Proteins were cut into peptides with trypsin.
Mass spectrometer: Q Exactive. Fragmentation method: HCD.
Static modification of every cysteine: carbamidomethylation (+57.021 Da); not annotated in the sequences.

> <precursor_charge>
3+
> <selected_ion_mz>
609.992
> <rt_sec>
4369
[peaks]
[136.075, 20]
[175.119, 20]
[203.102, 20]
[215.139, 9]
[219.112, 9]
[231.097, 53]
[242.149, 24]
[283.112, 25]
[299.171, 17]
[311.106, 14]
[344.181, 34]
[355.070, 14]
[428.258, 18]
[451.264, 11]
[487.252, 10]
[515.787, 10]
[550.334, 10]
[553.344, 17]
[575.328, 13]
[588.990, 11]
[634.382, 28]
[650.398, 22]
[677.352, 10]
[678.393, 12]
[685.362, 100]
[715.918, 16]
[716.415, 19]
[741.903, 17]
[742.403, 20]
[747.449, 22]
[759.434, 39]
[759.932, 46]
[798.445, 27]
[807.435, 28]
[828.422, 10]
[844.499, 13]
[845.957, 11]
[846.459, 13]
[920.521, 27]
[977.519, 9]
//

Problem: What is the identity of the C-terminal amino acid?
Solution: Arginine, symbol R.

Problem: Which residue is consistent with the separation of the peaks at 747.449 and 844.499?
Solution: The step is 97.050; proline (P) has residue mass 97.053 and matches it.

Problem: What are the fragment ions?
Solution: {"175.119": "y1", "553.344": "y5", "650.398": "y6", "747.449": "y7", "844.499": "y8", "550.334": "y10++", "634.382": "y12++", "715.918": "y13++", "759.434": "y14++", "311.106": "b2", "283.112": "a2", "136.075": "immonium Y", "716.415": "y13++ isotope", "759.932": "y14++ isotope"}

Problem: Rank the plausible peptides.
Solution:
1. M[Oxidation]YSYPARVPPPPPIAR (almost certain, 99%)
Probably co-isolated: VAQLEQVYIR, 2+, precursor 609.85. Ions: b3 299.171, y3 451.264, y5 678.393, y6 807.435, y7 920.521